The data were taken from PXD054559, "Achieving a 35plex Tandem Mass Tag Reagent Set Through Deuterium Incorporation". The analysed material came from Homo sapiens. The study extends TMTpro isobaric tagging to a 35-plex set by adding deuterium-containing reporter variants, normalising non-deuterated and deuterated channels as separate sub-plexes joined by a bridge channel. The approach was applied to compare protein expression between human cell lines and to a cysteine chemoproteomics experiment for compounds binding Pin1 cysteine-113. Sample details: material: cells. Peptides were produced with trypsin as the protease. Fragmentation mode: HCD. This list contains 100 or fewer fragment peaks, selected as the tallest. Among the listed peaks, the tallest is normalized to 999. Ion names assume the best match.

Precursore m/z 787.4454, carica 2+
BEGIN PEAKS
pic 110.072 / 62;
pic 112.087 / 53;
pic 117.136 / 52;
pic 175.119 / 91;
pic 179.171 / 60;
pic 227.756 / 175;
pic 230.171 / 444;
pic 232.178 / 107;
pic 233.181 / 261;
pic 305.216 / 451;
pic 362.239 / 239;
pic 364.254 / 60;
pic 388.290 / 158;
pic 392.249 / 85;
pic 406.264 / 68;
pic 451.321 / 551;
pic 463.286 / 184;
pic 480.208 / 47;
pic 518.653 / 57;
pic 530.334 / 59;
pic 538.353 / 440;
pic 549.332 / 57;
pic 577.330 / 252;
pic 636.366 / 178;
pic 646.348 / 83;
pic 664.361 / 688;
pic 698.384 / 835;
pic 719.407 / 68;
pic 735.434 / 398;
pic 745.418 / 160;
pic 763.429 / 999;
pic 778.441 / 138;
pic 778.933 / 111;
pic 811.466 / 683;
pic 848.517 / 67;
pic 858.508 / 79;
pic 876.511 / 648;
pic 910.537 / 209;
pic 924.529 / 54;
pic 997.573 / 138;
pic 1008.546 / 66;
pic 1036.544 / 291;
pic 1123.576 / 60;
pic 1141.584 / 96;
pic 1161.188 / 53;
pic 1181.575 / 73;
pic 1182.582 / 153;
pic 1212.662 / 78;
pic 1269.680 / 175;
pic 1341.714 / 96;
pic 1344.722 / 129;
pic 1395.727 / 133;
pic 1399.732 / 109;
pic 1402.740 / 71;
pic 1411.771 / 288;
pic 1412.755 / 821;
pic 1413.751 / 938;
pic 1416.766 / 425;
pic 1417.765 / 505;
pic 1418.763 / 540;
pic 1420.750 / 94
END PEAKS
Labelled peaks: 451.32 y1, 538.35 y2, 698.38 y3, 811.47 y4, 910.54 y5, 997.57 y6, 1212.66 y8, 362.24 b1, 463.29 b2, 577.33 b3, 664.36 b4, 763.43 b5, 876.51 b6, 1036.54 b7, 1123.58 b8, 646.35 b4-H2O, 745.42 b5-H2O, 858.51 b6-H2O, 549.33 a3, 636.37 a4, 735.43 a5, 848.52 a6, 1008.55 a7, 778.44 precursor-H2O++, 778.93 precursor-NH3++, 305.22 whole tag
Candidate sequences:
1. [+304.2071]-GTNSVIC[+57.0215]SK[+304.2071] - 99%
Modified residues: a TMTpro tag on the N-terminus, carbamidomethylation on C7 and a TMTpro tag on K9; Molecular formula: C54[13C]14H118N14[15N]4O21S; Calculated mass: 1572.8791 Da; Mass error: -1.8 ppm; Intensity explained: 55%; Cleavages seen: 8 of 8; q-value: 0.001; From protein: Small ribosomal subunit protein mS31 (MRPS31, Q92665); Residues: 61-69; Peptide ends: one end was not made by the enzyme; Order not fixed by the main ion series: none